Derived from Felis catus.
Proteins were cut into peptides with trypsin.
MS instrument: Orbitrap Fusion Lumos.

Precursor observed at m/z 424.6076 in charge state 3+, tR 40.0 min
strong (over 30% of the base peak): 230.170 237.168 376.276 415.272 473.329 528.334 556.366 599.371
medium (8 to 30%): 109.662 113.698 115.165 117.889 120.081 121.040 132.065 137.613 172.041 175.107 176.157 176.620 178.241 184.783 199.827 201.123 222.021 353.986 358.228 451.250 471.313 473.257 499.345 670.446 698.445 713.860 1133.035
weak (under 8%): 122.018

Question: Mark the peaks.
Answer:
y2: 473.329
b4: 599.371
y1: 376.276
whole tag: 230.170
y2^2+: 237.168
y3-H2O: 556.366
b3: 528.334
b1: 358.228
VT internal: 201.123
a5: 670.446
b5: 698.445
b2: 471.313

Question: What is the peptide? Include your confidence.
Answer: {"[TMT6plex]-QLGAVTPK[TMT6plex]": 0.99}

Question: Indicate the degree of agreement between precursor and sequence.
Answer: With a calculated m/z of 424.6078, the error comes to -0.4 ppm.

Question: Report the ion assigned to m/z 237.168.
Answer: The m/z 237.168 peak is y2^2+, meaning the last 2 residues (PK), charge 2+.

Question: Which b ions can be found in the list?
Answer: b1, b2, b3, b4 and b5.

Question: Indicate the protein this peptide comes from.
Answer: SEC14 like lipid binding 2 (SEC14L2, A0ABI7YFI6), residues 478 to 485.